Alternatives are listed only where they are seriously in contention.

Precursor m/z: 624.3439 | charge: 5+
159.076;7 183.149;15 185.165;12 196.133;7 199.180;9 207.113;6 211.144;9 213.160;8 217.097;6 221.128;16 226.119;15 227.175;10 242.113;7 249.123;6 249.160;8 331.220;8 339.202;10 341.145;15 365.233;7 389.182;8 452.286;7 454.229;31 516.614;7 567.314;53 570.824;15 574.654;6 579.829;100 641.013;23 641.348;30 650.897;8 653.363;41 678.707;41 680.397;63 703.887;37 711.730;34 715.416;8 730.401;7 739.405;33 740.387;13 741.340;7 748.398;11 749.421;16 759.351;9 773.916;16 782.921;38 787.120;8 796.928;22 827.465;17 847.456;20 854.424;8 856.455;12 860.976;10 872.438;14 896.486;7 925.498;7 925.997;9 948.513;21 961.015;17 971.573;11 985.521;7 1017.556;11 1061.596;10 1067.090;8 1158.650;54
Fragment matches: 331.22 y2 | 740.39 y13^2 | 796.93 y14^2 | 860.98 y15^2 | 925.50 y16^2 | 961.02 y17^2 | 641.01 y17^3 | 1017.56 y18^2 | 678.71 y18^3 | 1067.09 y19^2 | 711.73 y19^3 | 749.42 y20^3 | 787.12 y21^3 | 567.31 y26^5 | 759.35 b8 | 872.44 b9 | 985.52 b10 | 741.34 b8-H2O | 854.42 b9-H2O | 641.35 y17^3+i | 926.00 y16^2+i
Proposed peptide: VGEATETALIVLAEKLNSFSVNKSGLDRR
Est. probability: 90%
Molecular formula: C135H229N39O45
Calculated monoisotopic mass: 3116.6830 Da
Error: +0.0 ppm
Matched intensity: 32%
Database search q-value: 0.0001

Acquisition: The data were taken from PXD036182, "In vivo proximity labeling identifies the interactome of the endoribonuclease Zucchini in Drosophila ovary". Derived from Drosophila melanogaster. The sample: material: ovary; genotype: transgenic Zucchini-TurboID; treatment: bait: Zucchini-TurboID; extract: streptavidin-enriched biotinylated peptides. Protease: trypsin. MS/MS on Orbitrap Eclipse, fragmentation by HCD.